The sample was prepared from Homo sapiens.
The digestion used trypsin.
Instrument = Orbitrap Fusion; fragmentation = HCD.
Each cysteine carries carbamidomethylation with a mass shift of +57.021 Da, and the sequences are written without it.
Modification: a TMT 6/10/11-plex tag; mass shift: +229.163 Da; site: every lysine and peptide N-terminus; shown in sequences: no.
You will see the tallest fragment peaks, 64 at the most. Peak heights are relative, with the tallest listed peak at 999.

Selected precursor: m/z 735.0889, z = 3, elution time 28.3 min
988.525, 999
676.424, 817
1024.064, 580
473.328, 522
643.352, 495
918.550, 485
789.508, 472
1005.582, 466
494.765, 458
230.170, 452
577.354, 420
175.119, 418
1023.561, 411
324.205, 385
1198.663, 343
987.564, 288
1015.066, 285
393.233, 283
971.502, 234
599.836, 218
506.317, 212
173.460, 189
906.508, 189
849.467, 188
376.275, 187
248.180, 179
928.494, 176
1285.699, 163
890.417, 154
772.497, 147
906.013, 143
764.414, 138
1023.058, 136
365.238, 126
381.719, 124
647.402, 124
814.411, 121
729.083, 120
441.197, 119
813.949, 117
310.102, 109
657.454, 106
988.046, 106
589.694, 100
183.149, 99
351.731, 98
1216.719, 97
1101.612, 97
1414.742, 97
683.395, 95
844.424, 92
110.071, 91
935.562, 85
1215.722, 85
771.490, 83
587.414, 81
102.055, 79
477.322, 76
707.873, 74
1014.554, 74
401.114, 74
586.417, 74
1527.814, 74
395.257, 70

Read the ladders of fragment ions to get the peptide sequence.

The precursor m/z of 735.0889 at charge 3+ translates to a neutral mass of 2202.245 Da.

From a start of water plus a proton (19.018), the y ions read from the C-terminal end:
y1 175.119: +156.101 = R
y3 647.402: +472.283 = a gap, perhaps D + K(+229.16)
y(n) 988.525: +341.123 = an open gap
y(n) 1101.612: +113.087 = L/I
y(n) 1198.663: +97.051 = P
y(n) 1285.699: +87.036 = S
y(n) 1414.742: +129.043 = E
y(n) 1527.814: +113.072 = L/I
Subtract the last y ion from the whole peptide (MH+): 675.44 = an open gap

Series: b; read from: N-terminus; start: a proton (1.007):
b1 393.233: +392.226 = Y with the terminal +229.16
b2 506.317: +113.084 = L/I
b3 577.354: +71.037 = A
b4 676.424: +99.070 = V
b5 789.508: +113.084 = L/I
b6 918.550: +129.042 = E
b7 1005.582: +87.032 = S
b9 1215.722: +210.140 = a gap, perhaps L/I + P

Partial sequence: YLAVLESPL{341.123}{472.283}R. Read L as L or I.

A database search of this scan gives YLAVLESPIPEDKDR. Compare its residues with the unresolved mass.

341.123: PED, 341.122 by calculation
472.283: K[TMT6plex]D, 472.285 by calculation
Whole peptide: calculated 2202.230 Da, measured 2202.245.

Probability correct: 99%
Peak annotations:
102.055,immonium E
175.119,y1
230.170,tag ion
324.205,y3²⁺
365.238,a1
381.719,y4²⁺
393.233,b1
494.765,y6²⁺
506.317,b2
577.354,b3
599.836,y8²⁺
643.352,y9²⁺
647.402,y3
676.424,b4
707.873,y10²⁺
729.083,precursor-H2O³⁺
764.414,y11²⁺
771.490,b5-H2O
789.508,b5
813.949,y12²⁺
814.411,PEDKD internal
849.467,y13²⁺
906.013,y14²⁺
906.508,y14²⁺ iso1
918.550,b6
971.502,y6-NH3
987.564,b7-H2O
988.525,y6
1005.582,b7
1015.066,b14²⁺
1101.612,y7
1198.663,y8
1215.722,b9
1216.719,b9 iso1
1285.699,y9
1414.742,y10
1527.814,y11